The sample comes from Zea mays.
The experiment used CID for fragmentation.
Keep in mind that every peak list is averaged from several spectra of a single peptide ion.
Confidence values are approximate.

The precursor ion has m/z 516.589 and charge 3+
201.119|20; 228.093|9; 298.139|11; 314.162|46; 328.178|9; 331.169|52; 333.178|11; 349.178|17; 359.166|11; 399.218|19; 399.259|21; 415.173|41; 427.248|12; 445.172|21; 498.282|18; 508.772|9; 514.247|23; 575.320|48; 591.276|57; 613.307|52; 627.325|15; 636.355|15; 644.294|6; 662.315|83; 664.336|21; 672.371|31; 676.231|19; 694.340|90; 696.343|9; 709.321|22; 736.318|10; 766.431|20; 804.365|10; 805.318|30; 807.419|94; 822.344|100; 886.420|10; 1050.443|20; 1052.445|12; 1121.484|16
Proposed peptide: VVDLADIC(+57.02)ANQW(+15.99)K (very strong)
PTMs: carbamidomethylation on C8 and oxidation on W12; Elemental formula: C67H106N18O22S; Monoisotopic mass: 1546.7450 Da; Intensity explained: 53%; Protein: Glyceraldehyde-3-phosphate dehydrogenase A, chloroplastic (GAPA, P09315); Location: 391-403; Residues the ladder does not order: V1-D3, N10-Q11, W12-K13
Marked peaks: b3 = 314.162 | internal VDL = 328.178 | y2-H2O = 331.169 | y2 = 349.178 | internal VDLA = 399.218 | internal DLAD = 415.173 | b4 = 427.248 | internal NQW(+15.99) = 445.172 | b5 = 498.282 | y4 = 591.276 | b6 = 613.307 | y5 = 662.315 | y6-NH3 = 805.318 | y6 = 822.344 | b8 = 886.420 | y8 = 1050.443 | y9 = 1121.484